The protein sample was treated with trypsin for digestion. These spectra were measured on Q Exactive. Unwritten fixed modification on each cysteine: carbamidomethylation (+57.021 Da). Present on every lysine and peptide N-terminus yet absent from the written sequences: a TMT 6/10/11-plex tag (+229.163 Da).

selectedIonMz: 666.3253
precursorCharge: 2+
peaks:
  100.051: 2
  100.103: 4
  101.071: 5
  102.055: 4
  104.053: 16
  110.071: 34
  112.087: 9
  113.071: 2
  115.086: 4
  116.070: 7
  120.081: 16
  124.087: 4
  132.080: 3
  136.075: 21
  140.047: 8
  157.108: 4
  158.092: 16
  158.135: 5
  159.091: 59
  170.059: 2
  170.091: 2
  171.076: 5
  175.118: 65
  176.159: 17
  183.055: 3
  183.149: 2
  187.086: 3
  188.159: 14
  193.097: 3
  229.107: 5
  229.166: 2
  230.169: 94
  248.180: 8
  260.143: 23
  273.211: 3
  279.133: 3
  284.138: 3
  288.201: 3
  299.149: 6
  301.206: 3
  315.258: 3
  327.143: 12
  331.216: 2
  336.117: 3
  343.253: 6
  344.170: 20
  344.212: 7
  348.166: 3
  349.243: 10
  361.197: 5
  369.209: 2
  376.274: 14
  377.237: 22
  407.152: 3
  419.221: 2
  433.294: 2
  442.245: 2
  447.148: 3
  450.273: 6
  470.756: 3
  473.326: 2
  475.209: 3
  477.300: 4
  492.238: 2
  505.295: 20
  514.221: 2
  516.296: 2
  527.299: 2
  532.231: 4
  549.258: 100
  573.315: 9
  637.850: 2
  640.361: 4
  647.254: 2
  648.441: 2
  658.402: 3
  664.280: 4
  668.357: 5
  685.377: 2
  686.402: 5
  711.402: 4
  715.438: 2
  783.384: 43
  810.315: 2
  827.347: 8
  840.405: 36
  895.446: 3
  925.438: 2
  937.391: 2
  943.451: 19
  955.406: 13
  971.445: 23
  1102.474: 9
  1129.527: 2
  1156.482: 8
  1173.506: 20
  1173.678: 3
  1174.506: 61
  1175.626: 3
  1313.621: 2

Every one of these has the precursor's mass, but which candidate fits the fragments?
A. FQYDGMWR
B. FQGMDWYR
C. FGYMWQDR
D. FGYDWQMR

Best fit: A
Ion types: b and y; matched: 13 for A, 5 for B, 3 for C and 3 for D.

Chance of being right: 99%
Peak assignments: 101.07 [immonium Q], 104.05 [immonium M], 112.09 [immonium R-NH3], 120.08 [immonium F], 136.08 [immonium Y], 157.11 [y1-H2O+], 158.09 [y1-NH3+], 159.09 [immonium W], 175.12 [y1+], 230.17 [whole tag], 336.12 [int YDG], 344.17 [y2-NH3+], 349.24 [a1+], 361.20 [y2+], 377.24 [b1+], 407.15 [int QYD], 475.21 [y3-NH3+], 477.30 [a2+], 492.24 [y3+], 505.30 [b2+], 532.23 [y4-NH3+], 549.26 [y4+], 640.36 [a3+], 647.25 [y5-NH3+], 664.28 [y5+], 668.36 [b3+], 783.38 [b4+], 810.32 [y6-NH3+], 827.35 [y6+], 840.41 [b5+], 937.39 [y7-H2O+], 943.45 [a6+], 955.41 [y7+], 971.45 [b6+]